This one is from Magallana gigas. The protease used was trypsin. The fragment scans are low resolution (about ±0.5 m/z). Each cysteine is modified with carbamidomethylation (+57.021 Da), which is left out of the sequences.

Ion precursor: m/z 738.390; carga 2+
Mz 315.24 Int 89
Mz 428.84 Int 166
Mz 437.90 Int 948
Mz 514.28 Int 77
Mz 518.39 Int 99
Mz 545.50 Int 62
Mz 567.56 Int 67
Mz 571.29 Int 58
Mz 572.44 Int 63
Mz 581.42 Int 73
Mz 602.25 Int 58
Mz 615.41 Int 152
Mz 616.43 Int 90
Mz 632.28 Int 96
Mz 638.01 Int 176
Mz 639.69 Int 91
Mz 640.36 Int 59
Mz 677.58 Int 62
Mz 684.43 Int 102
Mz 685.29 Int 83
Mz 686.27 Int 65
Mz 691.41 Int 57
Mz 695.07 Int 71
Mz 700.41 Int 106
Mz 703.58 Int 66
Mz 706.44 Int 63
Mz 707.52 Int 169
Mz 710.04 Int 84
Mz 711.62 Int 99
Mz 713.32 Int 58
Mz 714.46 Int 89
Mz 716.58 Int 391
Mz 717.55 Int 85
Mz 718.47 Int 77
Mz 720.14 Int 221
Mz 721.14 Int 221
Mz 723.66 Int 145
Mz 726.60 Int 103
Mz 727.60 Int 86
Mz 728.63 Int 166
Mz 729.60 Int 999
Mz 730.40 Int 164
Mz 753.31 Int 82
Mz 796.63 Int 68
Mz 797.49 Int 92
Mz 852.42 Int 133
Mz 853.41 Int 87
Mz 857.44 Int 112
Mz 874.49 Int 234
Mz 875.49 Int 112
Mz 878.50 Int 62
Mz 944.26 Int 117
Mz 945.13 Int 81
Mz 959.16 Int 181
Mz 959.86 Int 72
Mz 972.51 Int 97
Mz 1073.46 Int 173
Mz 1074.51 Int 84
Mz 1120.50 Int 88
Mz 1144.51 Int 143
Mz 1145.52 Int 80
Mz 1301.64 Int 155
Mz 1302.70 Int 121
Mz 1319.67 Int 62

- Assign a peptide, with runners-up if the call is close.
  SNLATDELTTVRR (0.90)

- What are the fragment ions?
  315.24	b3
437.90	y7 2+
514.28	y4-NH3
572.44	y10-H2O 2+
581.42	y10 2+
602.25	b6
615.41	y5-NH3
632.28	y5
638.01	y11 2+
695.07	y12 2+
713.32	b7-H2O
729.60	precursor-H2O 2+
857.44	y7-NH3
874.49	y7
875.49	y7 iso1
972.51	y8-NH3
1073.46	y9-NH3
1074.51	y9-NH3 iso1
1144.51	y10-NH3
1301.64	b12
1302.70	b12 iso1

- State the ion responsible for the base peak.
  m/z 729.60 is precursor-H2O 2+: the whole peptide after loss of water.